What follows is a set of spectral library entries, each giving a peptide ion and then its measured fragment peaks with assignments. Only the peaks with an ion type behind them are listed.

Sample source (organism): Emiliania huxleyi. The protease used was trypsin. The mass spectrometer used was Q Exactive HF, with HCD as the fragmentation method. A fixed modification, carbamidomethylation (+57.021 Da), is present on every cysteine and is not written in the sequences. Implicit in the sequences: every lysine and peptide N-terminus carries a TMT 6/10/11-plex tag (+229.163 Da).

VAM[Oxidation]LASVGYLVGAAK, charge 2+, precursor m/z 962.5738
136.076	7 (imm. Y)
230.170	100 (intact tag)
301.244	26 (a1)
329.239	29 (b1)
334.178	1 (internal-GYL)
372.280	5 (a2)
376.276	29 (y1)
400.276	25 (b2)
447.313	16 (y2)
483.313	25 (b3-CH4SO)
518.350	5 (y3)
547.311	5 (b3)
575.372	21 (y4)
596.397	12 (b4-CH4SO)
632.400	1 (a4)
660.395	3 (b4)
667.435	12 (b5-CH4SO)
674.441	9 (y5)
754.467	7 (b6-CH4SO)
787.524	4 (y6)
818.464	1 (b6)
853.535	1 (b7-CH4SO)
910.556	5 (b8-CH4SO)
917.533	2 (b7)
930.572	11 (prec-CH4SO²⁺)
1007.610	8 (y8)
1073.620	1 (b9-CH4SO)
1193.710	3 (y10)
1264.744	1 (y11)
How sure: 99%

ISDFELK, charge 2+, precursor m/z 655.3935
102.055	2 (imm. E)
120.081	8 (imm. F)
230.170	100 (intact tag)
315.260	16 (a1)
343.255	15 (b1)
350.135	1 (internal-SDF)
359.249	1 (y1-NH3)
376.276	22 (y1)
430.287	4 (b2)
489.360	10 (y2)
527.304	1 (b3-H2O)
545.314	18 (b3)
600.392	1 (y3-H2O)
618.403	2 (y3)
692.382	2 (b4)
765.472	4 (y4)
793.428	2 (a5)
821.424	5 (b5)
934.509	2 (b6)
967.532	3 (y6)
How sure: 99%

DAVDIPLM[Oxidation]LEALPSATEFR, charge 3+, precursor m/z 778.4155
102.055	2 (imm. E)
120.081	10 (imm. F)
143.118	2 (internal-AV-CO)
155.082	3 (internal-AT-H2O)
157.097	2 (internal-PS-CO)
158.093	4 (y1-NH3)
167.082	5 (internal-PS-H2O)
171.113	2 (internal-AV)
173.092	2 (internal-AT)
175.119	11 (y1)
183.150	20 (internal-IP-CO)
185.092	5 (internal-PS)
201.087	3 (internal-EA)
203.103	2 (internal-TE-CO)
211.144	24 (internal-IP)
213.087	3 (internal-TE-H2O)
215.139	6 (internal-LE-CO)
230.171	27 (intact tag)
231.098	2 (internal-TE)
233.132	9 (internal-LM[Oxidation]-CO)
238.119	4 (internal-PSA-H2O)
243.134	10 (internal-LE)
256.129	2 (internal-PSA)
261.127	9 (internal-LM[Oxidation])
305.161	3 (y2-NH3)
314.171	5 (internal-LEA)
322.188	18 (y2)
326.171	4 (internal-DIP)
345.198	7 (b1)
358.180	43 (internal-PLM[Oxidation])
388.240	4 (a2)
390.170	5 (internal-M[Oxidation]LE)
404.204	2 (y7²⁺)
416.234	10 (b2)
471.263	3 (internal-IPLM[Oxidation])
487.308	3 (a3)
515.304	9 (b3)
552.278	2 (y4)
600.307	3 (internal-PLM[Oxidation]LE)
623.315	4 (y5)
630.330	100 (b4)
710.348	4 (y6)
715.420	4 (a5)
743.414	61 (b5)
789.389	2 (y7-H2O)
807.400	25 (y7)
840.465	2 (b6)
920.486	3 (y8)
953.552	7 (b7)
991.523	6 (y9)
1100.586	2 (b8)
How sure: 99%